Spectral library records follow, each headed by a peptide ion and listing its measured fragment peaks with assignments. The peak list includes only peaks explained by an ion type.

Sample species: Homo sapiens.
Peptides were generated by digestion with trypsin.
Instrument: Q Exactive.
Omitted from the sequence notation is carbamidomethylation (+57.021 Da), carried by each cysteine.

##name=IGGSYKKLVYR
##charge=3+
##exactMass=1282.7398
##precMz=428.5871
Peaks
136.076 -- 100 [Y immonium]
143.118 -- 15 [a2]
158.092 -- 12 [y1-NH3]
171.113 -- 6 [b2]
175.119 -- 80 [y1]
292.166 -- 6 [internal YK]
338.181 -- 3 [y2]
437.250 -- 12 [y3]
550.335 -- 51 [y4]
585.835 -- 25 [y10(2+)]
678.430 -- 66 [y5]
806.525 -- 28 [y6]
Reliability: 0.99